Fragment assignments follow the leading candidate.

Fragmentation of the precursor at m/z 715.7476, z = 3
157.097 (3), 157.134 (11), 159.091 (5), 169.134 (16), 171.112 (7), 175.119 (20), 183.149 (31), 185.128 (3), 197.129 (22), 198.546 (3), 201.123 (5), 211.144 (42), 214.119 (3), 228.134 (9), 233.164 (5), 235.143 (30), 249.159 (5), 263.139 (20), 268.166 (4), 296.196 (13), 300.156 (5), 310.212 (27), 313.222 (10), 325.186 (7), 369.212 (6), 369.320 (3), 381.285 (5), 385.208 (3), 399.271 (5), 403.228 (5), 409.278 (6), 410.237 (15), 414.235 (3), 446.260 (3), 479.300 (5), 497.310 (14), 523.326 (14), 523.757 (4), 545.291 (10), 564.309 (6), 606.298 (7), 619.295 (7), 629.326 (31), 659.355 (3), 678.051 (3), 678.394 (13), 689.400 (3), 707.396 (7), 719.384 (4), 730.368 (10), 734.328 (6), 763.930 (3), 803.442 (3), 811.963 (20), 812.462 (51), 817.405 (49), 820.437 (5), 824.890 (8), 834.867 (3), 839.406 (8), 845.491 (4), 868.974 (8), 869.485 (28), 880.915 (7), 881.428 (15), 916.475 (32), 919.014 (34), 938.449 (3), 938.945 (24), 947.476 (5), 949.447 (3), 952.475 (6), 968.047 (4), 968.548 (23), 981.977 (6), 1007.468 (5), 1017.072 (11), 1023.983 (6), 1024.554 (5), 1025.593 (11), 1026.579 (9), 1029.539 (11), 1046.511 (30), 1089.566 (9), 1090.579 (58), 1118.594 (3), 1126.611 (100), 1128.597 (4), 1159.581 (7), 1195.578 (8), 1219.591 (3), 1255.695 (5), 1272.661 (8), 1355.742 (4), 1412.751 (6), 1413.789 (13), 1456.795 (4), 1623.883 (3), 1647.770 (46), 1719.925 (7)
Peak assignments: y1 (175.119); y3 (403.228); y5 (629.326); y6 (730.368); y7 (817.405); y8 (916.475); y9 (1029.539); y10 (1126.611); y12 (1355.742); y13 (1412.751); y15^2 (811.963); y16^2 (868.974); y18^2 (968.047); y19^3 (678.051); b2 (211.144); b3 (310.212); b4 (409.278); b5 (523.326); y15-17^2 (803.442); y16-17 (1719.925); a2 (183.149); a4 (381.285); internal PIG (268.166); internal PVV (296.196); internal NPI (325.186); internal PIGT (369.212); internal VSTP (385.208); internal PVVN (410.237); internal PIGTK (497.310)
Assignment: LPVVNPIGTKPLVSTPELDR (99%)
Formula: C97H165N25O29
Calculated monoisotopic mass: 2144.2205 Da
Mass error: +0.2 ppm
Intensity explained: 41%
Bond coverage: 15 of 19
Taxon: Sordaria macrospora
Residues the ladder does not order: P6-I7, T9-K10, P16-E17, L18-D19

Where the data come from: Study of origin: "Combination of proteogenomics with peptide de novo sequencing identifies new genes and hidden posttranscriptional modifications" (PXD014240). This sample is of Sordaria macrospora origin. Sample conditions: strain: R19027 (wild type); genotype: wild type; genome: PRJNA391581; material: mycelium; time: 7 days; medium: BMM liquid medium; method: trypsin digestion, pH 8. The proteins had been digested by trypsin.